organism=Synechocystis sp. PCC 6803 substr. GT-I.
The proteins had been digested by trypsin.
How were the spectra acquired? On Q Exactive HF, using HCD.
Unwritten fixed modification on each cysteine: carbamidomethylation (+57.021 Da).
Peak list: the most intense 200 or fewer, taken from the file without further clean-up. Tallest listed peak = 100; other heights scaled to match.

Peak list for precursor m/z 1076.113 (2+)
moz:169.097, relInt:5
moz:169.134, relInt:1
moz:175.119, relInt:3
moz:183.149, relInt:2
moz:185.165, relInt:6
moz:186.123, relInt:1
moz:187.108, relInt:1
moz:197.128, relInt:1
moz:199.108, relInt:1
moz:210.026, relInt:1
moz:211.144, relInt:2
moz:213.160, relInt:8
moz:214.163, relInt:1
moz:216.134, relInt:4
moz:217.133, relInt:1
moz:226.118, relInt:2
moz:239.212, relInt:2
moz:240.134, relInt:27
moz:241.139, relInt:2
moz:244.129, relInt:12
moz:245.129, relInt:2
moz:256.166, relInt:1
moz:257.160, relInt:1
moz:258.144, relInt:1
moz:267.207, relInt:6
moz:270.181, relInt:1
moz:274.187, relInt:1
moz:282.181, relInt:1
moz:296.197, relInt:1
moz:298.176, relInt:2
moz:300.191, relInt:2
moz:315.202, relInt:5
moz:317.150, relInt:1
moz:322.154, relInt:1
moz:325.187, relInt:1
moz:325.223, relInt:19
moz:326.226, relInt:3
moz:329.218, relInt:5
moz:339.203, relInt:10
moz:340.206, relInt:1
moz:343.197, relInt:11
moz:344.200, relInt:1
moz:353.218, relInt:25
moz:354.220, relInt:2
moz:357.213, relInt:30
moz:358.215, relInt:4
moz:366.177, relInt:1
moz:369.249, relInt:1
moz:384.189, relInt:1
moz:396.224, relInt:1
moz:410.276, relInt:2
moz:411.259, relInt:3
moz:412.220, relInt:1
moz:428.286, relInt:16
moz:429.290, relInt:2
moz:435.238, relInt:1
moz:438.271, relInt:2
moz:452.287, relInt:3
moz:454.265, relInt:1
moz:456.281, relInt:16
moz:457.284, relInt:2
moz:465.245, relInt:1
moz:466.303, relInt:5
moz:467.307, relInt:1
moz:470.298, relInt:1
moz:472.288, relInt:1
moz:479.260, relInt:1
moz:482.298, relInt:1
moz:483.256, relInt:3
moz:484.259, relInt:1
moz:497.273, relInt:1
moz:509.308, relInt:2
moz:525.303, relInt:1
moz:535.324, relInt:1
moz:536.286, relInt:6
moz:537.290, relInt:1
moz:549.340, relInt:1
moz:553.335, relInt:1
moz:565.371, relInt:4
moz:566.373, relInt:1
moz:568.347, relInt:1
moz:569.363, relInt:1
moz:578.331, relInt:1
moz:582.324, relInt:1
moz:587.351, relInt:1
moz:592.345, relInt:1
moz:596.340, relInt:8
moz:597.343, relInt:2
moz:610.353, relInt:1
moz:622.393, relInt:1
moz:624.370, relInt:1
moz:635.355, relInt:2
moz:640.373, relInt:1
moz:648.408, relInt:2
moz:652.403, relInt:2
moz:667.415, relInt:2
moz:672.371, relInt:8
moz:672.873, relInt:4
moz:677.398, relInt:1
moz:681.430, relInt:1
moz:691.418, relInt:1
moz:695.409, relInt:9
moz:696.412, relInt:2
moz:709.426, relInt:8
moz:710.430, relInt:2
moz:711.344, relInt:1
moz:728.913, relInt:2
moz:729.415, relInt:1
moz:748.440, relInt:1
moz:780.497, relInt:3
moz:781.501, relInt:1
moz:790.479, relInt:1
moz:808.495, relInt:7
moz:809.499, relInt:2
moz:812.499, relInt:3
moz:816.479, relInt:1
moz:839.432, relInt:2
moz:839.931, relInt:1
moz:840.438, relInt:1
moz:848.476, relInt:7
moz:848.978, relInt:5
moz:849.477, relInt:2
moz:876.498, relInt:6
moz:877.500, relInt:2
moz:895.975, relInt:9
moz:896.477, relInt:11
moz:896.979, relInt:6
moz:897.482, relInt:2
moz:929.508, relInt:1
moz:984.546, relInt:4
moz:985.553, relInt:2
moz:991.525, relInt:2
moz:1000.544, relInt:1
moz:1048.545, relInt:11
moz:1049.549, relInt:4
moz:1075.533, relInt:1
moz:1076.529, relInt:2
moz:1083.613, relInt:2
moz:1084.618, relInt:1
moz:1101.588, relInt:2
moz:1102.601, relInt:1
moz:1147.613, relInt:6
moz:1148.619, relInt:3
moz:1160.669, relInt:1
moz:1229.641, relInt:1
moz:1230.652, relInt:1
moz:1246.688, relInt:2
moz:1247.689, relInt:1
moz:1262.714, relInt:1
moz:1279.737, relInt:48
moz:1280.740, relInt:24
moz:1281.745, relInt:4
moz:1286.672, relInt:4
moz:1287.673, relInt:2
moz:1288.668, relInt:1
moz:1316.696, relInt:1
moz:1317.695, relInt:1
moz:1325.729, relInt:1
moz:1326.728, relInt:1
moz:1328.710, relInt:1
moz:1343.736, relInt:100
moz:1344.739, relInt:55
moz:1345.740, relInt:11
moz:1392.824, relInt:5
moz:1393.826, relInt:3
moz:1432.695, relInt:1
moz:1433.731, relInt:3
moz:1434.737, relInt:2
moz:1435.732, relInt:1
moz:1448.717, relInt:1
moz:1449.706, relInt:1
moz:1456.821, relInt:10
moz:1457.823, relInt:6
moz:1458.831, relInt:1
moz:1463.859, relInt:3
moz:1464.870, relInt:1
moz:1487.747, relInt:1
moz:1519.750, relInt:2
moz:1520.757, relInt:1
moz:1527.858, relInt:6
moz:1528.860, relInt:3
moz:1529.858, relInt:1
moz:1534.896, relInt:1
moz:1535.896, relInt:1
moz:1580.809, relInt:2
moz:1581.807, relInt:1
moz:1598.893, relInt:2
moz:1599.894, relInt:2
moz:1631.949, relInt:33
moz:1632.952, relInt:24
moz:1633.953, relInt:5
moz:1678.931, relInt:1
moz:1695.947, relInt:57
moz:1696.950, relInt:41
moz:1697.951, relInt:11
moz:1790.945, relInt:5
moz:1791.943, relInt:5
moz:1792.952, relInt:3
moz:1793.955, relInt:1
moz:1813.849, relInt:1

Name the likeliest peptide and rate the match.
- IVSGVPAAIPVVGDQLVTLM[Oxidation]R (firm)

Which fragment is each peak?
175.119 (y1) | 322.154 (y2) | 435.238 (y3) | 536.286 (y4) | 635.355 (y5) | 748.440 (y6) | 876.498 (y7) | 991.525 (y8) | 1048.545 (y9) | 1147.613 (y10) | 1246.688 (y11) | 1343.736 (y12) | 672.371 (y12++) | 1456.821 (y13) | 728.913 (y13++) | 1527.858 (y14) | 1598.893 (y15) | 1695.947 (y16) | 848.476 (y16++) | 213.160 (b2) | 300.191 (b3) | 357.213 (b4) | 456.281 (b5) | 553.335 (b6) | 624.370 (b7) | 695.409 (b8) | 808.495 (b9) | 472.288 (y4-CH4SO) | 812.499 (y7-CH4SO) | 984.546 (y9-CH4SO) | 1083.613 (y10-CH4SO) | 1279.737 (y12-CH4SO) | 1325.729 (y12-H2O) | 640.373 (y12-CH4SO++) | 1392.824 (y13-CH4SO) | 1463.859 (y14-CH4SO) | 1534.896 (y15-CH4SO) | 1631.949 (y16-CH4SO) | 1678.931 (y16-NH3) | 816.479 (y16-CH4SO++) | 282.181 (b3-H2O) | 339.203 (b4-H2O) | 438.271 (b5-H2O) | 535.324 (b6-H2O) | 677.398 (b8-H2O) | 790.479 (b9-H2O) | 185.165 (a2) | 329.218 (a4) | 428.286 (a5) | 667.415 (a8) | 780.497 (a9) | 169.097 (internal-PA) | 169.134 (internal-VP-CO) | 183.149 (internal-IP-CO) | 187.108 (internal-VS) | 197.128 (internal-VP) | 211.144 (internal-IP) | 226.118 (internal-VSG-H2O) | 240.134 (internal-PAA) | 244.129 (internal-VSG) | 256.166 (internal-AAI) | 296.197 (internal-PVV) | 325.187 (internal-GVPA) | 343.197 (internal-VSGV) | 353.218 (internal-PAAI) | 549.340 (internal-PAAIPV) | 214.163 (b2 13C) | 241.139 (internal-PAA 13C) | 340.206 (b4-H2O 13C) | 344.200 (internal-VSGV 13C) | 354.220 (internal-PAAI 13C) | 358.215 (b4 13C) | 429.290 (a5 13C) | 457.284 (b5 13C) | 537.290 (y4 13C) | 672.873 (y12++ 13C) | 696.412 (b8 13C) | 729.415 (y13++ 13C) | 781.501 (a9 13C) | 809.499 (b9 13C) | 848.978 (y16++ 13C) | 849.477 (y16++ 13C2) | 877.500 (y7 13C) | 985.553 (y9-CH4SO 13C) | 1049.549 (y9 13C) | 1084.618 (y10-CH4SO 13C) | 1148.619 (y10 13C) | 1247.689 (y11 13C) | 1280.740 (y12-CH4SO 13C) | 1281.745 (y12-CH4SO 13C2) | 1326.728 (y12-H2O 13C) | 1344.739 (y12 13C) | 1345.740 (y12 13C2) | 1393.826 (y13-CH4SO 13C) | 1457.823 (y13 13C) | 1458.831 (y13 13C2) | 1464.870 (y14-CH4SO 13C) | 1528.860 (y14 13C) | 1529.858 (y14 13C2) | 1535.896 (y15-CH4SO 13C) | 1599.894 (y15 13C) | 1632.952 (y16-CH4SO 13C) | 1633.953 (y16-CH4SO 13C2) | 1696.950 (y16 13C) | 1697.951 (y16 13C2)